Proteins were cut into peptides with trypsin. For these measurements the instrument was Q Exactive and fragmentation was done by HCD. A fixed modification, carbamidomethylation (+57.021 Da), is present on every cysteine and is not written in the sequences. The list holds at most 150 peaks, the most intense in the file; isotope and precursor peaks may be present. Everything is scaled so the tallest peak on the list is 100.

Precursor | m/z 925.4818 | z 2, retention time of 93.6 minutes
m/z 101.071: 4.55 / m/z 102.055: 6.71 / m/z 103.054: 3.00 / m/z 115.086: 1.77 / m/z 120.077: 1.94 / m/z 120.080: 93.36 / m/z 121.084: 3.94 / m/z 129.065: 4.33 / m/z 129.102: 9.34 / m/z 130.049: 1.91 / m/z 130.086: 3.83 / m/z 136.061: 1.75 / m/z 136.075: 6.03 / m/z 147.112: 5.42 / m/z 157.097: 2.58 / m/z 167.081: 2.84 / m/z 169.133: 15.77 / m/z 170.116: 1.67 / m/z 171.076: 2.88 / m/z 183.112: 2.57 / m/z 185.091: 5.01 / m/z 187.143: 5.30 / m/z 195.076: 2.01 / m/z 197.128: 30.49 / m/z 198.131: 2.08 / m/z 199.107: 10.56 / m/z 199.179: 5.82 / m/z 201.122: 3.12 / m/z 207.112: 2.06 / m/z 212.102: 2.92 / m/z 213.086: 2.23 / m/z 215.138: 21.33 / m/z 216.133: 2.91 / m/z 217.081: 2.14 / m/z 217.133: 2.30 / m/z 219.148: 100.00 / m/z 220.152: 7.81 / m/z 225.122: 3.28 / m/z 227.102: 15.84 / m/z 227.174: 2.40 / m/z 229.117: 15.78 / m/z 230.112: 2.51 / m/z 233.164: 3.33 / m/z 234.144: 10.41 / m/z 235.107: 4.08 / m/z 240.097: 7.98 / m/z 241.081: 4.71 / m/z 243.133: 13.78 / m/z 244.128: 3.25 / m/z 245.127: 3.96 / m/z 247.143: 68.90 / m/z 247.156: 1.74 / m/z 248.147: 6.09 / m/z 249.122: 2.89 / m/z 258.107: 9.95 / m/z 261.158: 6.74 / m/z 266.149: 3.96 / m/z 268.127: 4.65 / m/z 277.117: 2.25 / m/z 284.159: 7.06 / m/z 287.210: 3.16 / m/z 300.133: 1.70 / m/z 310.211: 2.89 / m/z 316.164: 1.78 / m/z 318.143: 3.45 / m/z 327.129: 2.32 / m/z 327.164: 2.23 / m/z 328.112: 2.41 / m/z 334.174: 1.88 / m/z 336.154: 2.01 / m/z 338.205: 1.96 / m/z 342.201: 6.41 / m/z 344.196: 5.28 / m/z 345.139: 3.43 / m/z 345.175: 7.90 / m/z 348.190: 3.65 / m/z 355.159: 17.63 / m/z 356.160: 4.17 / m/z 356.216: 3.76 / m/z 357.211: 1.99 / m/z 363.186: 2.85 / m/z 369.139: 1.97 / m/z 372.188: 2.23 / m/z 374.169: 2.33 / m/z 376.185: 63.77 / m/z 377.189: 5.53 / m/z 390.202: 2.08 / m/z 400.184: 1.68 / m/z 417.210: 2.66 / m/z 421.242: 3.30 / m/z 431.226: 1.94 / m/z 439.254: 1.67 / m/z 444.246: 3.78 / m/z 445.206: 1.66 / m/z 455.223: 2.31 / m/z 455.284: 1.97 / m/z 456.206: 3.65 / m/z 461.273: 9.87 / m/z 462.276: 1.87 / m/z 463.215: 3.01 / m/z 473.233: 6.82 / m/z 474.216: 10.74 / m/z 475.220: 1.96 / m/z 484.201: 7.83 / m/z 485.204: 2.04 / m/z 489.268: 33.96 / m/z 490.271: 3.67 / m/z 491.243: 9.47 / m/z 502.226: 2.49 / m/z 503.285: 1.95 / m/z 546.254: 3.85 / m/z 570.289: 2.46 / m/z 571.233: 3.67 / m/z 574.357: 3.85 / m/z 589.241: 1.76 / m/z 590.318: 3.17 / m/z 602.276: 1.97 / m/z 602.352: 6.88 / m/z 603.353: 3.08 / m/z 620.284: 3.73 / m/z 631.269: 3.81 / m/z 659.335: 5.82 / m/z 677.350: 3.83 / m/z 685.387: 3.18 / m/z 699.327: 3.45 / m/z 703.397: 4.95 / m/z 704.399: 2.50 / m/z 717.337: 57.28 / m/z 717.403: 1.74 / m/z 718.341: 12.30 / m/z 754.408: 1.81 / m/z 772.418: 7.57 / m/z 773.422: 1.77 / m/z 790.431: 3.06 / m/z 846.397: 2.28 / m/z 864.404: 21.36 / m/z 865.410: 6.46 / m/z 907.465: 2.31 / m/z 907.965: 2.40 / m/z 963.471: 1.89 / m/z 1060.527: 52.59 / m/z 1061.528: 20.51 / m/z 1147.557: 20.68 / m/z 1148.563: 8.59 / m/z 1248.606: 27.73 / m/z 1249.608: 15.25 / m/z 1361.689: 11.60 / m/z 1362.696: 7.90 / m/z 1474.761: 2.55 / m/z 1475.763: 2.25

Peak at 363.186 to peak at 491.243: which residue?
Gap 128.057: glutamine (Q), residue mass 128.059.

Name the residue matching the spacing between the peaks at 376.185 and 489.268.
A gap of 113.083 fits leucine or isoleucine (L/I), residue mass 113.084.

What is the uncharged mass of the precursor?
1848.949 Da = 2 × (m/z − 1.00728).

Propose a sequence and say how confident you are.
FVEIITSPVFPEQESK (0.99)

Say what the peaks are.
147.112 -> y1, 234.144 -> y2, 363.186 -> y3, 491.243 -> y4, 620.284 -> y5, 717.337 -> y6, 864.404 -> y7, 963.471 -> y8, 1060.527 -> y9, 1147.557 -> y10, 1248.606 -> y11, 1361.689 -> y12, 1474.761 -> y13, 247.143 -> b2, 376.185 -> b3, 489.268 -> b4, 602.352 -> b5, 703.397 -> b6, 790.431 -> b7, 129.102 -> y1-H2O, 130.086 -> y1-NH3, 216.133 -> y2-H2O, 345.175 -> y3-H2O, 473.233 -> y4-H2O, 474.216 -> y4-NH3, 602.276 -> y5-H2O, 699.327 -> y6-H2O, 846.397 -> y7-H2O, 685.387 -> b6-H2O, 772.418 -> b7-H2O, 219.148 -> a2, 348.190 -> a3, 461.273 -> a4, 574.357 -> a5, 157.097 -> int SP-CO, 167.081 -> int SP-H2O, 169.133 -> int PV-CO, 185.091 -> int SP, 187.143 -> int IT-CO, 197.128 -> int PV, 199.107 -> int PE-CO, 199.179 -> int II-CO, 201.122 -> int VE-CO, 215.138 -> int IT, 217.081 -> int ES, 217.133 -> int FP-CO, 225.122 -> int EI-H2O, 227.102 -> int PE, 227.174 -> int II, 229.117 -> int VE, 230.112 -> int EQ-CO, 240.097 -> int EQ-H2O, 243.133 -> int EI, 245.127 -> int FP, 258.107 -> int EQ, 266.149 -> int SPV-H2O, 284.159 -> int SPV, 327.129 -> int QES-H2O, 338.205 -> int EII-H2O, 342.201 -> int VEI, 344.196 -> int PVF, 345.139 -> int QES, 355.159 -> int PEQ, 356.160 -> int FPE-H2O, 356.216 -> int EII, 374.169 -> int FPE, 431.226 -> int SPVF, 455.284 -> int VEII, 484.201 -> int PEQE, 502.226 -> int FPEQ, 570.289 -> int PVFPE, 571.233 -> int PEQES, 101.071 -> immonium Q, 102.055 -> immonium E, 120.080 -> immonium F, 121.084 -> immonium F iso1, 198.131 -> int PV iso1, 220.152 -> a2 iso1, 248.147 -> b2 iso1, 377.189 -> b3 iso1, 462.276 -> a4 iso1, 475.220 -> y4-NH3 iso1, 485.204 -> int PEQE iso1, 490.271 -> b4 iso1, 603.353 -> b5 iso1, 704.399 -> b6 iso1, 718.341 -> y6 iso1, 773.422 -> b7-H2O iso1, 865.410 -> y7 iso1, 1061.528 -> y9 iso1, 1148.563 -> y10 iso1, 1249.608 -> y11 iso1, 1362.696 -> y12 iso1, 1475.763 -> y13 iso1

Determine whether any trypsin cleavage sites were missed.
No site was missed.

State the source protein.
Elongation of very long chain fatty acids protein (Bma-elo-1, A0A1I9GCL3), residues 80 to 95.